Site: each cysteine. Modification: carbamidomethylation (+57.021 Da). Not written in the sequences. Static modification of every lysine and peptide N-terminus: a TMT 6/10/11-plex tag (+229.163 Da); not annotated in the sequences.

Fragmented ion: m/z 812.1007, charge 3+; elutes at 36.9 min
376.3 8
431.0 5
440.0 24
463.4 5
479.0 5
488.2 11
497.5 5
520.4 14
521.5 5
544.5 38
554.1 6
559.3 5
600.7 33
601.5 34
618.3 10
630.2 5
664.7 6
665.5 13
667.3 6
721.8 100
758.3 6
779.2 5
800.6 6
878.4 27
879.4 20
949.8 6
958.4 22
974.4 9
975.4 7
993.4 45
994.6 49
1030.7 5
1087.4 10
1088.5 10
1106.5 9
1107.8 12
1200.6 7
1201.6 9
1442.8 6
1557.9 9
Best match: DDVAQTDLLQIDPNFGSK
Confidence: firm
Modified residues: only the fixed ones
Calculated monoisotopic mass: 2433.2793 Da
Precursor mass error: +0.4 ppm
Matched intensity: 68%
Source protein: Amino acid transporter heavy chain SLC3A2 (SLC3A2, P08195)
Protein positions: 270-287
Taxon: Homo sapiens
Precursor neutral mass: 2433.280 Da
Order taken from the database: D1-V3, T6-D7, P13-N14
Assigned peaks: 376.3 (y1), 440.0 (y6++), 463.4 (y2), 488.2 (b7++ or y7-H2O++), 520.4 (y3), 521.5 (y3 isotope), 544.5 (b8++), 559.3 (b3), 600.7 (b9++), 630.2 (b4), 664.7 (b10++), 667.3 (y4), 721.8 (b11++), 758.3 (b5), 878.4 (y6), 958.4 (b15++), 974.4 (b7), 993.4 (y7), 1087.4 (b8), 1088.5 (y8-H2O), 1106.5 (y8), 1200.6 (b9), 1442.8 (y11-H2O), 1557.9 (y12-H2O)

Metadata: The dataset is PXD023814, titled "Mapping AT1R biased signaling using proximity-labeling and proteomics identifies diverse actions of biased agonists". The sample comes from Homo sapiens. The sample: material: cells (streptavidin-enriched proximity-labeled proteins); genotype: doxycycline-inducible AT1R-APEX overexpression; extract: biotin-streptavidin enrichment; method: TMT multiplexed labeling, Orbitrap. The protease here was trypsin. Dissociation method: CID. Fragment tolerance: 0.5 m/z.